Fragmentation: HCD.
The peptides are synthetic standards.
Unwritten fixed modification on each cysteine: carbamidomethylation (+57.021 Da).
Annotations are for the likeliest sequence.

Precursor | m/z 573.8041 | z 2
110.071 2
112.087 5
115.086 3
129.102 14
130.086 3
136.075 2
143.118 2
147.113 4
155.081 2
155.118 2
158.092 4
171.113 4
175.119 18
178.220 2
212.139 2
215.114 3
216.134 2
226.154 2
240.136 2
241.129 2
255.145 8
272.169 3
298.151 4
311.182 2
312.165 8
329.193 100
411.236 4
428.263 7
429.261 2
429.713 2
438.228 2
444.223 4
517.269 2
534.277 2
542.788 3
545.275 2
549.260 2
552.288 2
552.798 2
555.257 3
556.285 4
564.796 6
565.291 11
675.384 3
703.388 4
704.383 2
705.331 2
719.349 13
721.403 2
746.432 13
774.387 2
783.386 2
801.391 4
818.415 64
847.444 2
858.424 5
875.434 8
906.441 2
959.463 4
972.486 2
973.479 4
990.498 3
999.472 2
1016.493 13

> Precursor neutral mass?
1145.594 Da. Working: subtract the proton mass 1.00728 from the m/z, then multiply by 2.

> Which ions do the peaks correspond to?
112.087 (Imm-R-NH3), 143.118 (a(2)), 155.081 (int GP), 158.092 (y(1)-NH3), 171.113 (b(2)), 175.119 (y(1)), 255.145 (y(2)-NH3), 272.169 (y(2)), 311.182 (y(3)-H2O), 312.165 (y(3)-NH3), 329.193 (y(3)), 411.236 (b(4)-NH3), 428.263 (b(4)), 429.713 (b(8)-NH3++), 438.228 (b(8)++), 444.223 (y(4)), 517.269 (y(9)++), 555.257 (y(5)-NH3), 564.796 (prec-H2O++), 565.291 (prec-NH3++), 703.388 (b(6)), 719.349 (y(6)), 801.391 (b(7)-NH3), 818.415 (b(7)), 847.444 (a(8)), 858.424 (b(8)-NH3), 875.434 (b(8)), 959.463 (y(8)-NH3), 972.486 (b(9)), 1016.493 (y(9)-NH3)

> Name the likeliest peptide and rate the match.
LGTRFQDGPR (0.99)